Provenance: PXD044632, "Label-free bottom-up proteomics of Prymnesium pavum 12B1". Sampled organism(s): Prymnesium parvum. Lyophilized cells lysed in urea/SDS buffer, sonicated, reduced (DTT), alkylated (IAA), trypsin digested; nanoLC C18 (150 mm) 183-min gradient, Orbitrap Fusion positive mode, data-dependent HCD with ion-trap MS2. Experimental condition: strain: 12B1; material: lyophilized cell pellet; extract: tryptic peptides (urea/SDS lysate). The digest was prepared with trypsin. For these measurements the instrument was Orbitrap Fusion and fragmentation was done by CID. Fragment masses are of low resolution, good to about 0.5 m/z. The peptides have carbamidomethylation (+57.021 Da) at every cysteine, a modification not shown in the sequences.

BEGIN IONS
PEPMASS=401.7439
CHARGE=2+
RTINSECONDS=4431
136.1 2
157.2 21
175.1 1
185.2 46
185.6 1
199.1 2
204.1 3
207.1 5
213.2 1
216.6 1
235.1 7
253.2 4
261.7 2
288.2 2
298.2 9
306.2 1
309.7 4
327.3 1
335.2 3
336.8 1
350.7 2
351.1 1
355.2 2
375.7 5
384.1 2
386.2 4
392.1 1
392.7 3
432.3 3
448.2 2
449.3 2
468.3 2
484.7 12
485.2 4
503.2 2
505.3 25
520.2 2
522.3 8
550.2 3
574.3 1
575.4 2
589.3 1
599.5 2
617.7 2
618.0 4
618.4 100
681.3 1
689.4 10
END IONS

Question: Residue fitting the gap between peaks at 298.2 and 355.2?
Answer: For a gap of 57.0, the match is glycine (G), with residue mass 57.0.

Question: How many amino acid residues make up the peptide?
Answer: Peptide length = 8 residues.

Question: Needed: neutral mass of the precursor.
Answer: In daltons, 801.473, from (m/z − 1.00728) × 2.

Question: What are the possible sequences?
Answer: LALGLMGK
How sure: 99%

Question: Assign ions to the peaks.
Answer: y2 = 204.1, y3 = 335.2, y5 = 505.3, y5(2+) = 253.2, y6 = 618.4, y6(2+) = 309.7, y7 = 689.4, b2 = 185.2, b3 = 298.2, b4 = 355.2, b5 = 468.3, a2 = 157.2, precursor-H2O(2+) = 392.7

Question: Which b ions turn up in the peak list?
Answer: b2, b3, b4 and b5.